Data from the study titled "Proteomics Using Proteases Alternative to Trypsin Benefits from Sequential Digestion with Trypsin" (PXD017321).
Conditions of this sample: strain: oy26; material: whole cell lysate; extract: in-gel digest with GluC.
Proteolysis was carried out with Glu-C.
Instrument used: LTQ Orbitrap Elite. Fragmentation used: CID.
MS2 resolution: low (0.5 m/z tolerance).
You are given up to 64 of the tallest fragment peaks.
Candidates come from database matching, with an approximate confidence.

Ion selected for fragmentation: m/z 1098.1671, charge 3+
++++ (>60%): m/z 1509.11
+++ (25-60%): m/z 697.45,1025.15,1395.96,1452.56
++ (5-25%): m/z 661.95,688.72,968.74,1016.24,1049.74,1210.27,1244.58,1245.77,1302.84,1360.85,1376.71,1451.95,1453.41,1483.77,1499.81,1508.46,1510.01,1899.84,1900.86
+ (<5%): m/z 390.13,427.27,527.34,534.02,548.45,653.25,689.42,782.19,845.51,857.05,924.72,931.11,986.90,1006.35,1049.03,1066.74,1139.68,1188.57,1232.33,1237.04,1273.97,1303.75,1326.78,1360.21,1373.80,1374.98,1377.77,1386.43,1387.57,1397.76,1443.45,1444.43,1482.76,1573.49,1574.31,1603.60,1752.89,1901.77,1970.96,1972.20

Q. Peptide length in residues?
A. 31 residues in total.

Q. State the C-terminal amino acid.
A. E (glutamate).

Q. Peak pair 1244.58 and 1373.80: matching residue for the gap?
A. Between the peaks lies a gap of 129.22, matching glutamate (E), for which the residue mass is 129.04.

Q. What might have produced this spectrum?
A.
1. QQAPPPQQPAHAAAPAQDDEPDDDIDALIEE (0.99)

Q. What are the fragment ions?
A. {"390.13": "y3", "689.42": "y6", "1244.58": "y11", "1373.80": "y12", "1603.60": "y14", "1899.84": "y17", "1970.96": "y18", "661.95": "b13 2+", "697.45": "b14 2+", "845.51": "b17 2+", "1025.15": "b20 2+", "1188.57": "b23 2+", "1302.84": "b25 2+", "1360.21": "b26 2+", "1395.96": "b27 2+", "1452.56": "b28 2+", "1509.11": "b29 2+", "1573.49": "b30 2+", "1376.71": "b14-NH3", "1237.04": "b24-H2O 2+", "1499.81": "b29-H2O 2+", "1245.77": "y11 M+1", "1374.98": "y12 M+1", "1377.77": "b14-NH3 M+1", "1900.86": "y17 M+1"}

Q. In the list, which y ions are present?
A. y3, y6, y11, y12, y14, y17 and y18.